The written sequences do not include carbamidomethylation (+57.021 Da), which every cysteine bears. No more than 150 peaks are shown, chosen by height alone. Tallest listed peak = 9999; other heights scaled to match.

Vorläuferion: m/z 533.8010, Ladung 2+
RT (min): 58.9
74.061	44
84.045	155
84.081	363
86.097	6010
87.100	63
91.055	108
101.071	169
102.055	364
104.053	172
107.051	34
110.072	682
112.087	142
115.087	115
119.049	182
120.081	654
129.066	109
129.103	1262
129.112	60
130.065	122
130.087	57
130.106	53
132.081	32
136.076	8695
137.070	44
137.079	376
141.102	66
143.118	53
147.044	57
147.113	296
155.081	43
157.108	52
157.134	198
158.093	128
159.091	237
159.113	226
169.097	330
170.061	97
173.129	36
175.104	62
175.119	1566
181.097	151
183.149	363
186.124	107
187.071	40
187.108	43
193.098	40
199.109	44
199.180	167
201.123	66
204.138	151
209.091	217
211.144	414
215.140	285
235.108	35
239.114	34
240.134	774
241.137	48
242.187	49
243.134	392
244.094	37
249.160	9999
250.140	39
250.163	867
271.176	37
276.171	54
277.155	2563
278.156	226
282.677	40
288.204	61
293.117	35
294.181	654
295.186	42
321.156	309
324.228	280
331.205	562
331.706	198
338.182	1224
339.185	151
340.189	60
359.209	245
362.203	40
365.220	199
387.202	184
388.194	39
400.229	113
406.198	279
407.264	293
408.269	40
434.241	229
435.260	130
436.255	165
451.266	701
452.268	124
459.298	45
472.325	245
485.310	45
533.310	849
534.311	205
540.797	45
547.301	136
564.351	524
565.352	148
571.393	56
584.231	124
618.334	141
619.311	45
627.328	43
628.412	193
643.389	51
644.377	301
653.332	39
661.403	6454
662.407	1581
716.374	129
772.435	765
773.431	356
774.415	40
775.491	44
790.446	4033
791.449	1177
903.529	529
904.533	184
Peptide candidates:
  YIEPLLYR (0.99)
Theoretical neutral mass: 1065.5859 Da
Intensity explained: 81%
Backbone bonds with an ion: 7 of 7
Interpreted peaks:
y1: 175.119
y2: 338.182
y3: 451.266
y4: 564.351
y4^2: 282.677
y5: 661.403
y5^2: 331.205
y6: 790.446
y7: 903.529
b2: 277.155
b3: 406.198
y1-H2O: 157.108
y1-NH3: 158.093
y2-NH3: 321.156
y3-NH3: 434.241
y5-NH3: 644.377
y6-H2O: 772.435
a2: 249.160
internal PL-CO: 183.149
internal PL: 211.144
internal IE-CO: 215.140
internal IE: 243.134
internal PLL: 324.228
internal IEP: 340.189
imm E-H2O: 84.045
imm L/I: 86.097
imm E: 102.055
imm R-NH3: 112.087
imm R: 129.112
imm Y: 136.076
imm L/I isotope: 87.100
imm Y isotope: 137.079
a2 isotope: 250.163
b2 isotope: 278.156
y5^2 isotope: 331.706
y2 isotope: 339.185
y3 isotope: 452.268
y4 isotope: 565.352
y5 isotope: 662.407
y6-H2O isotope: 773.431
y6 isotope: 791.449
y7 isotope: 904.533

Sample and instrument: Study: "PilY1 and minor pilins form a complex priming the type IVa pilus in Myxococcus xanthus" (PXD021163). Organism of origin: Myxococcus xanthus DK 1622. Recorded for this sample: strain: DK1622 derivative. The peptides result from digestion with trypsin. Note that the instrument was Q Exactive.